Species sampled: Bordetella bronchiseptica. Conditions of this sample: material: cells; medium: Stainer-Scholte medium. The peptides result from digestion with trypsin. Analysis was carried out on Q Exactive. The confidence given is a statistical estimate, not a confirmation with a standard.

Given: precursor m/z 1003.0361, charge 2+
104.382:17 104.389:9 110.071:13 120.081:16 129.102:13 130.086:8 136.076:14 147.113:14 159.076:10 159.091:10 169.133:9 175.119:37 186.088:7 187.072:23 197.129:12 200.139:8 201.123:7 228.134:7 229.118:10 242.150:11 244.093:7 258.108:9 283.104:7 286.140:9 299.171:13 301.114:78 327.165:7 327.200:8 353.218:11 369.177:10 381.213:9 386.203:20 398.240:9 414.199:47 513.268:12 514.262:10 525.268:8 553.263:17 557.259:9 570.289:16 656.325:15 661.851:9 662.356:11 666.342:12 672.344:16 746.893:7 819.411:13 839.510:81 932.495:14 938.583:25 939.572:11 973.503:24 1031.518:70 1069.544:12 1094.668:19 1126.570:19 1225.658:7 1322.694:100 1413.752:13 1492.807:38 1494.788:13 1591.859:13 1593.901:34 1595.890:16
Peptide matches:
* DANLVGLPVGHLFGTHTTR: 0.99
Modifications: none | Elemental formula: C89H141N27O26 | Calculated mass: 2004.0541 Da | Matched intensity: 54% | From protein: LysR substrate-binding domain protein (L490_3507, A0ABR4RK61) | Position in protein: 258-276 | Taxon: Bordetella bronchiseptica | Measured neutral mass: 2004.058 Da
Annotation: imm(H) = 110.071, imm(F) = 120.081, a2 = 159.076, internal-PV-CO = 169.133, y1 = 175.119, internal-AN = 186.088, b2 = 187.072, internal-PV = 197.129, internal-NL-CO = 200.139, internal-NL = 228.134, b3-H2O = 283.104, internal-ANL = 299.171, b3 = 301.114, internal-NLV = 327.200, a4 = 386.203, internal-ANLV = 398.240, b4 = 414.199, b5 = 513.268, b6-NH3 = 553.263, b6 = 570.289, y12^2 = 661.851, y12^2 iso1 = 662.356, b7-NH3 = 666.342, y6 = 672.344, y7 = 819.411, y8 = 932.495, y9 = 1069.544, y10 = 1126.570, y11 = 1225.658, y12 = 1322.694, y14 = 1492.807, y15 = 1591.859